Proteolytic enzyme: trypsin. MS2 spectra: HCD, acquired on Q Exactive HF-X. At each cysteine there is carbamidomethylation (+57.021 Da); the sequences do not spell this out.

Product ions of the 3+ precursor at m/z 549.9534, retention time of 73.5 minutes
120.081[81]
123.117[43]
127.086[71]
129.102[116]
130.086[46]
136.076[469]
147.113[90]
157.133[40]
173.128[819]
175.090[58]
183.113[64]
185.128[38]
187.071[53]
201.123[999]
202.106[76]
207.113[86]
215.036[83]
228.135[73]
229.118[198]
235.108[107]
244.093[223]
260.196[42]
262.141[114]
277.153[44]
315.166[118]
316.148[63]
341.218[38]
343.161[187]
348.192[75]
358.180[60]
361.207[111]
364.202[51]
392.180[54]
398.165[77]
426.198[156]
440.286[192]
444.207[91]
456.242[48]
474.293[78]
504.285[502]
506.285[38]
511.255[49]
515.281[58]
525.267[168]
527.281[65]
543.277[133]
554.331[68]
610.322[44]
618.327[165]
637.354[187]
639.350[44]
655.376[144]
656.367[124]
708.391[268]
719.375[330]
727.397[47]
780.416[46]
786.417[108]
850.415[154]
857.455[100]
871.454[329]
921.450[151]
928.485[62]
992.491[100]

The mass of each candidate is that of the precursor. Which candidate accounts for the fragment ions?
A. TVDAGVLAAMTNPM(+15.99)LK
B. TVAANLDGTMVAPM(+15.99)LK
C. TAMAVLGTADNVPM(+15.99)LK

A
Matched b and y ion counts: 14 for A, 4 for B and 4 for C.

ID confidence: 99%
Assigned peaks: b2 201.123, a2 173.128, y4 504.285, y6 719.375, int(DAG) 244.093, y4-CH4SO 440.286, int(VDAG) 343.161, b6-H2O 525.267, y5 618.327, b5-H2O 426.198, y7 850.415, y8 921.450, y6-CH4SO 655.376, b6 543.277, b7 656.367, y1-H2O 129.102, y7-CH4SO 786.417, y8-CH4SO 857.455, y9 992.491, b5 444.207, y1 147.113, int(AGV) 228.135, y5-CH4SO 554.331, b2-H2O 183.113, b3 316.148, y9-CH4SO 928.485, int(PM(+15.99)L) 358.180, a6 515.281, int(DA) 187.071, b8 727.397, y1-NH3 130.086, y2 260.196, int(LA-CO) 157.133, int(LA) 185.128, int(AGVL) 341.218